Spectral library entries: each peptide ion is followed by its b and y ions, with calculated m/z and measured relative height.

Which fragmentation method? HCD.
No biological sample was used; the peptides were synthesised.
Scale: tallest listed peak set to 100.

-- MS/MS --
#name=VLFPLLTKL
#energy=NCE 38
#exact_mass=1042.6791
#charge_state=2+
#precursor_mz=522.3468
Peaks
132.102:5 = y1+
213.160:100 = b2+
260.197:31 = y2+
342.736:38 = y6++
360.228:3 = b3+
361.245:33 = y3+
416.271:4 = y7++
474.329:27 = y4+
587.413:18 = y5+
684.465:54 = y6+
831.534:27 = y7+
944.618:2 = y8+

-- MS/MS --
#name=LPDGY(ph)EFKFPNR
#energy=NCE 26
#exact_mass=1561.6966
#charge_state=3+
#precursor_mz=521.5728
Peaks
211.144:4 = b2+
267.145:2 = y4++
386.215:23 = y3+
404.727:9 = y6++
533.283:19 = y4+
619.274:21 = y9++
661.378:4 = y5+
676.787:55 = y10++
725.314:100 = y11++
755.265:4 = b6+
902.333:2 = b7+

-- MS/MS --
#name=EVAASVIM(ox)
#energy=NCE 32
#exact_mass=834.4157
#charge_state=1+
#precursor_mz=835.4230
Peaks
166.053:56 = y1+
229.118:18 = b2+
279.137:100 = y2+
300.155:26 = b3+
371.193:16 = b4+
378.206:10 = y3+
458.225:23 = b5+
465.238:11 = y4+
536.275:3 = y5+
557.293:13 = b6+
607.312:3 = y6+

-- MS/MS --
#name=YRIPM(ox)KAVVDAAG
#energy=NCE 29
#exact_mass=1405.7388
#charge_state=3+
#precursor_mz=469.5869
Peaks
147.076:50 = y2+
218.114:2 = y3+
320.172:27 = b2+
403.223:5 = b6++
433.256:42 = b3+
438.742:24 = b7++
488.276:31 = b8++
530.309:2 = b4+
537.810:29 = b9++
595.324:100 = b10++
622.345:7 = y12++
630.842:63 = b11++
666.361:2 = b12++
677.344:19 = b5+
805.439:5 = b6+
876.476:9 = b7+
975.544:5 = b8+
1074.613:3 = b9+

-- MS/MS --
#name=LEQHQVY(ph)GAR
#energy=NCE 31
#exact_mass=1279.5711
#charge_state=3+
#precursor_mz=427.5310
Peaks
175.119:21 = y1+
243.134:19 = b2+
246.156:4 = y2+
303.178:31 = y3+
318.659:3 = b5++
323.141:3 = y5++
371.193:1 = b3+
387.171:3 = y6++
455.700:100 = y7++
508.251:3 = b4+
519.729:3 = y8++
546.207:80 = y4+
584.251:19 = y9++
636.310:4 = b5+
645.276:68 = y5+
735.378:2 = b6+
773.334:14 = y6+
910.393:16 = y7+